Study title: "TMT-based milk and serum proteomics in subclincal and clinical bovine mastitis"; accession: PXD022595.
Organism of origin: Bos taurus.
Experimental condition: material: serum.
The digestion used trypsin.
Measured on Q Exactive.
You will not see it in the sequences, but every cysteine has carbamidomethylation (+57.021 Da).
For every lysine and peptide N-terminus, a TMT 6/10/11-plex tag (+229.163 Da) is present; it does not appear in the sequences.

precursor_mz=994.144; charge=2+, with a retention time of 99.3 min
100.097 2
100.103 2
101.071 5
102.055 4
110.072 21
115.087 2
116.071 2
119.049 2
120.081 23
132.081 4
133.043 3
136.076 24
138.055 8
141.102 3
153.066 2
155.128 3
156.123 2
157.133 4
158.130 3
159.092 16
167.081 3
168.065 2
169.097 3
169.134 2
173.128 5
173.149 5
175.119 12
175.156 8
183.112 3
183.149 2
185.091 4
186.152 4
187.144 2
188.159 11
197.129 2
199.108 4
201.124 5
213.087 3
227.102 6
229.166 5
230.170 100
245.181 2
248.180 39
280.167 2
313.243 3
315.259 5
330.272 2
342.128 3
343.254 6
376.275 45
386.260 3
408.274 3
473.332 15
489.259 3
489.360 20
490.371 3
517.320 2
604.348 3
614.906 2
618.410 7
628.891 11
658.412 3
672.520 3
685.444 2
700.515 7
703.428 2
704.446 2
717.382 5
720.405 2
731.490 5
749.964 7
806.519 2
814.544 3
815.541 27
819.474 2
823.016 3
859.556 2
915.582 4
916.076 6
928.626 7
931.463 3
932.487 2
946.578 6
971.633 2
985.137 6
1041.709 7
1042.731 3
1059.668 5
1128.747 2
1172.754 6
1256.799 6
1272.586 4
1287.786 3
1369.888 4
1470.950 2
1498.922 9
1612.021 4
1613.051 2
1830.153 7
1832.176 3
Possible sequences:
- LKDILSQLEIK (prob. 99%)
PTMs: only the fixed ones
Elemental formula: C83[13C]12H166N17[15N]3O24
Matched intensity: 48%
Backbone bonds with an ion: 10 of 10
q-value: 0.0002
Species: Bos taurus
Measured neutral mass: 1986.273 Da
Residues whose order the peaks leave open: none
Explained peaks: imm Q (101.071); imm E (102.055); tag ion (230.170); a1 (315.259); b1 (343.254); y1 (376.275); y2 (489.360); y3 (618.410); b7^2 (628.891); a2 (672.520); b8^2 (685.444); b2 (700.515); y4 (731.490); b9^2 (749.964); b10^2 (806.519); b3 (815.541); y10^2 (823.016); y5 (859.556); b4 (928.626); y6 (946.578); precursor-H2O^2 (985.137); b5 (1041.709); y7 (1059.668); b6 (1128.747); y8 (1172.754); b7 (1256.799); y9 (1287.786); b8 (1369.888); b9 (1498.922); b10 (1612.021)